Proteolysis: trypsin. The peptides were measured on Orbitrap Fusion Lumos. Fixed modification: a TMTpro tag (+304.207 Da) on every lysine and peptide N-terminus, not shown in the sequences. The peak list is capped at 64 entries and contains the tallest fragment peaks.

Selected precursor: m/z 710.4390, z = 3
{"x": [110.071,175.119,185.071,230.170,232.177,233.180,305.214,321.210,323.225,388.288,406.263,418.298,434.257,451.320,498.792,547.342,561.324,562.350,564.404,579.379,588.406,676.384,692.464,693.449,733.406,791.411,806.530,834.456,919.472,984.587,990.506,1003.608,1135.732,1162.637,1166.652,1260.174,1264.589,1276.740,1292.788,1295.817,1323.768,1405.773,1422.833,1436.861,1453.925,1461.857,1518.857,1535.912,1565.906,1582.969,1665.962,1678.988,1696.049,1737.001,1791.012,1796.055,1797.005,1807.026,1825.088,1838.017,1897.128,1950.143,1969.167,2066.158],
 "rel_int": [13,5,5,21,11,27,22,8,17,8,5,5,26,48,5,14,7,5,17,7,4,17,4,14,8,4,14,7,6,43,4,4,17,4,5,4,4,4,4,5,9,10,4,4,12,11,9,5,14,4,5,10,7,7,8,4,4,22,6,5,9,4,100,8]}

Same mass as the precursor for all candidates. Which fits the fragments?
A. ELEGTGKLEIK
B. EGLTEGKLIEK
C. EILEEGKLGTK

ELEGTGKLEIK, choice A. How many b and y ions does each candidate match? 16 for A, 9 for B and 6 for C.

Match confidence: 99%
Peak annotations: {"tag ion": 305.214, "a1+": 406.263, "b1+": 434.257, "y1+": 451.320, "b2+": 547.342, "y2+": 564.404, "b3+": 676.384, "y3+": 693.449, "b4+": 733.406, "y4+": 806.530, "b5+": 834.456, "b7+": 1323.768, "b8+": 1436.861, "y8+": 1453.925, "b9+": 1565.906, "y9+": 1582.969, "b10+": 1678.988, "y10+": 1696.049}